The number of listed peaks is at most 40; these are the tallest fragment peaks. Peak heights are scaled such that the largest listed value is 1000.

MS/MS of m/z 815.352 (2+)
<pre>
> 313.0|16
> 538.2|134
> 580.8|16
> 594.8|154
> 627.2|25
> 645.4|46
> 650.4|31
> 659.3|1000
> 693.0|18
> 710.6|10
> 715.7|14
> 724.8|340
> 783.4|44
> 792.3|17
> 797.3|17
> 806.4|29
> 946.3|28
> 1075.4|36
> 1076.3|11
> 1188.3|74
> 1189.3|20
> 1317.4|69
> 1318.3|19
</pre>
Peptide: (+229.16)-HSM(+15.99)SEEELEMY
Posterior probability: 99%
Not ruled out: n/a
Formula: C65[13C]4H105N14[15N]O26S2
Bonds covered: 5 of 10
From protein: Probable mannosyltransferase KTR4 (KTR4, P38131)
Protein positions: 454-464
Stretches of unproven order: H1-E6
Fragment matches: 313.0 [y2], 946.3 [b6], 1075.4 [b7], 538.2 [b7 2+], 1188.3 [b8], 594.8 [b8 2+], 1317.4 [b9], 659.3 [b9 2+], 724.8 [b10 2+], 806.4 [precursor-H2O 2+], 1076.3 [b7 isotope], 1189.3 [b8 isotope], 1318.3 [b9 isotope]

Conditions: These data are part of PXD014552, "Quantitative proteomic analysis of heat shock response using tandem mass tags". Organism: Saccharomyces cerevisiae. Low-resolution MS/MS; allow 0.5 m/z on fragment masses.